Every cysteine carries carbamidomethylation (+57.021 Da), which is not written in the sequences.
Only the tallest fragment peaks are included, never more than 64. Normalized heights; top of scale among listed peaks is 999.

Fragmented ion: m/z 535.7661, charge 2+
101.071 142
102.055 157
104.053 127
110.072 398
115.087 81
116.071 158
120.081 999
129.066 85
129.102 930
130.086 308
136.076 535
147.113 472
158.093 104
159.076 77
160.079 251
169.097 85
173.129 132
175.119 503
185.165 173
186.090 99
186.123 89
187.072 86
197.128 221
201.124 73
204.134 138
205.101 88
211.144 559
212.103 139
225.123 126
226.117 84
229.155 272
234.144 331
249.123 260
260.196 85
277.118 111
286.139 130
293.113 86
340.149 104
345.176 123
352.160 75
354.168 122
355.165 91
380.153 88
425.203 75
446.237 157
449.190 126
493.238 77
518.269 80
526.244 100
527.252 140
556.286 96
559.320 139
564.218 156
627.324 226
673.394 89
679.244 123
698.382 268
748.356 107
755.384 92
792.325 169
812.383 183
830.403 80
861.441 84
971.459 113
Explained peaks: 175.119 is y1 +R | 556.286 is y4 +AYF | 627.324 is y5 +A | 755.384 is y6 +Q | 971.459 is y8 +SE | 158.093 is y1-NH3 | 169.097 is b2-H2O | 527.252 is precursor-NH3++ | 101.071 is immonium Q | 102.055 is immonium E | 120.081 is immonium F | 136.076 is immonium Y
ID: VSEQAAYFR
Estimated confidence: 0.99
Other candidates: nothing close
Modifications: none | Chemical formula: C48H71N13O15 | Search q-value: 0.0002 | Protein match: EBDP2 (NCU00346, Q7RZL9) | Organism: Neurospora crassa | Measured neutral mass: 1069.518 Da | Residues whose order the peaks leave open: S2-E3, A6-F8

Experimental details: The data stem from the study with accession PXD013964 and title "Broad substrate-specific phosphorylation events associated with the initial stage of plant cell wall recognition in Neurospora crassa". The sample is from Neurospora crassa. The digesting enzyme was trypsin. Spectra from Q Exactive.